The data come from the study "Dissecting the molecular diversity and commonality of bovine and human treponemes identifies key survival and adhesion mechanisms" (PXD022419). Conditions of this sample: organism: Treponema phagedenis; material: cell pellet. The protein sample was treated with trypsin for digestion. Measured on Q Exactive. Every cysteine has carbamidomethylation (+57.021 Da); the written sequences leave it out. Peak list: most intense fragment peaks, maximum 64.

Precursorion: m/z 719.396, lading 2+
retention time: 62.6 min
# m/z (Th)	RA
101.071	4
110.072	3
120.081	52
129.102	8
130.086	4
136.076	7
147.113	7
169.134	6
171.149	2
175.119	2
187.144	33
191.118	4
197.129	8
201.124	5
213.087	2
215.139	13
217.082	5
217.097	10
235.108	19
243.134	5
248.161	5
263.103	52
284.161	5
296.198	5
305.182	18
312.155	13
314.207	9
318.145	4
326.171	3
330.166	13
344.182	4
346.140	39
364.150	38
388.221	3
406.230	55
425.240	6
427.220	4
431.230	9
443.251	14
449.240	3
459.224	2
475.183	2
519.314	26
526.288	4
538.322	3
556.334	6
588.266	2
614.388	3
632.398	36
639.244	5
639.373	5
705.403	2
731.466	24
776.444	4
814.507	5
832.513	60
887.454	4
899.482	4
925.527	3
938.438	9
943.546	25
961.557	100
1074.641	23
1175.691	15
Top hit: FDTIETVLITGTK
Estimated probability: 99%
Chemical formula: C65H108N14O22
Monoisotopic mass: 1436.7763 Da
Share of listed intensity explained: 86%
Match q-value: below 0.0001
Source protein: Response regulator (FUT82_13040, A0A0B7GU24)
Residues: 203-215
Observed mass: 1436.777 Da
Fragment matches: 147.113 is y1 | 248.161 is y2 | 305.182 is y3 | 406.230 is y4 | 519.314 is y5 | 632.398 is y6 | 731.466 is y7 | 832.513 is y8 | 961.557 is y9 | 1074.641 is y10 | 1175.691 is y11 | 263.103 is b2 | 364.150 is b3 | 129.102 is y1-H2O | 130.086 is y1-NH3 | 388.221 is y4-H2O | 614.388 is y6-H2O | 814.507 is y8-H2O | 943.546 is y9-H2O | 346.140 is b3-H2O | 459.224 is b4-H2O | 588.266 is b5-H2O | 235.108 is a2 | 187.144 is internal TI-CO | 197.129 is internal TI-H2O | 201.124 is internal TV | 215.139 is internal TI | 217.082 is internal DT | 243.134 is internal IE | 296.198 is internal TVL-H2O | 312.155 is internal DTI-H2O | 314.207 is internal TVL | 326.171 is internal TIE-H2O | 330.166 is internal DTI | 344.182 is internal TIE | 443.251 is internal IETV | 120.081 is Imm-F